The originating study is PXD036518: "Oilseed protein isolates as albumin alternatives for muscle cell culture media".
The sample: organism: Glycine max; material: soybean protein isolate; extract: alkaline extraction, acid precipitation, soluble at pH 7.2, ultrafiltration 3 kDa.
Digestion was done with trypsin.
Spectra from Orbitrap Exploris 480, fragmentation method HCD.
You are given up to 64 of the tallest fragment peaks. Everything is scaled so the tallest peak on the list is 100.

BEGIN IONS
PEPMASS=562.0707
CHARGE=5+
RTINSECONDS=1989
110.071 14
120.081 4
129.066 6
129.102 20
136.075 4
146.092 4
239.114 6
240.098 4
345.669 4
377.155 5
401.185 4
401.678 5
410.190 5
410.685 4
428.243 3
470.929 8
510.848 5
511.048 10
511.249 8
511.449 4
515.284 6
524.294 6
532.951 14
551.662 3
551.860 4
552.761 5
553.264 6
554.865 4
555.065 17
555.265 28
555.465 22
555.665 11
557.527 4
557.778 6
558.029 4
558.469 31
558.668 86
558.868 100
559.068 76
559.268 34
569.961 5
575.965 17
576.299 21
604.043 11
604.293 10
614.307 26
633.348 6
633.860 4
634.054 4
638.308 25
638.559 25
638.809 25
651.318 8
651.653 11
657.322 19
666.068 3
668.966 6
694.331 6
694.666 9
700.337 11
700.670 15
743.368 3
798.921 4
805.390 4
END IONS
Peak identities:
* 515.284 = y8 2+
* 428.243 = y10 3+ +PR
* 470.929 = y11 3+ +Q
* 798.921 = y13 2+ +GE
* 532.951 = y13 3+
* 575.965 = y14 3+ +E
* 614.307 = y15 3+ +D
* 657.322 = y16 3+ +E
* 700.337 = y17 3+ +E
* 510.848 = y21 5+
* 524.294 = y4-NH3
* 633.348 = y10-NH3 2+
* 239.114 = b2-H2O
* 240.098 = b2-NH3
* 377.155 = b3-NH3
* 345.669 = b6-H2O 2+
* 410.190 = b7-H2O 2+
* 410.685 = b7-NH3 2+
* 558.469 = precursor-H2O 5+
* 558.668 = precursor-NH3 5+
* 110.071 = immonium H
* 120.081 = immonium F
* 511.048 = y21 5+ isotope
* 511.249 = y21 5+ 2nd isotope
* 511.449 = y21 5+ 3rd isotope
* 558.868 = precursor-NH3 5+ isotope
* 559.068 = precursor-NH3 5+ 2nd isotope
* 559.268 = precursor-NH3 5+ 3rd isotope
* 576.299 = y14 3+ isotope
* 700.670 = y17 3+ isotope
Interpretation: QQHGEKEEDEGEQPRPFPFP(ox)RPR
Assignment confidence: less likely
Could also be: QQHGEKEEDEGEQPRPFPFPRP(ox)R (less likely)
The peaks do not settle the modification site.
Measured neutral mass: 2805.317 Da